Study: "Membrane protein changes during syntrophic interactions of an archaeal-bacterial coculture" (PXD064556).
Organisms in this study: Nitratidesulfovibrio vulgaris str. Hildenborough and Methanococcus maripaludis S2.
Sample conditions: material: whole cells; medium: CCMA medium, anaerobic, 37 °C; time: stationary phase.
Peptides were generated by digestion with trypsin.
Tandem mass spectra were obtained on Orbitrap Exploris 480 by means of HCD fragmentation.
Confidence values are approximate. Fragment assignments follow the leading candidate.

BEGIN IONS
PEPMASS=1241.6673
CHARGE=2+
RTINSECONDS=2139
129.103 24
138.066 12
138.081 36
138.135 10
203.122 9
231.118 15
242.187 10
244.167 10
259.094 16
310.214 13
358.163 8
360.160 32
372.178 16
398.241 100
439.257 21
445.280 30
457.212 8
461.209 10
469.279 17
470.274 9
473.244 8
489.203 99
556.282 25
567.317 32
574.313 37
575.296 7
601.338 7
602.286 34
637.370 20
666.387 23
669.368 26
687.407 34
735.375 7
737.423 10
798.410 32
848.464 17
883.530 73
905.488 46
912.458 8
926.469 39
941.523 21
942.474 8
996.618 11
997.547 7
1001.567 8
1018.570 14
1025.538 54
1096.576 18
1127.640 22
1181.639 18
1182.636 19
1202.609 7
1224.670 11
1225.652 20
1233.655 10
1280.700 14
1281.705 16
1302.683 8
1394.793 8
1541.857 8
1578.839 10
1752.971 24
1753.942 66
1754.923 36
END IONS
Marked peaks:
- y2 +PK, 244.167
- y4 +PG, 398.241
- y5 +A, 469.279
- y7 +PA, 637.370
- y9 +PN, 848.464
- y10 +G, 905.488
- y11 +I, 1018.570
- y12 +Y, 1181.639
- y13 +V, 1280.700
- b2 +MV, 231.118
- b3 +E, 360.160
- b4 +E, 489.203
- b5 +I, 602.286
- b8 +KPD, 942.474
- b10 +FI, 1202.609
- y1-H2O, 129.103
- a2, 203.122
- a4, 461.209
- int. VEE, 358.163
- int. EEI, 372.178
- int. PDFI, 473.244
- int. PDFIVY, 735.375
- y12 13C, 1182.636
- y13 13C, 1281.705
Candidate peptides:
1. MVEEIKPDFIVYIGPNPAAPGPK 99%
Formula: C116H180N26O32S
Theoretical neutral mass: 2481.2978 Da
Precursor mass error: +9.0 ppm
Bonds covered: 14 of 22
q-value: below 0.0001
From protein: F420-dependent methylenetetrahydromethanopterin dehydrogenase (mtd, Q6M099)
Protein positions: 55-77
Measured neutral mass: 2481.320 Da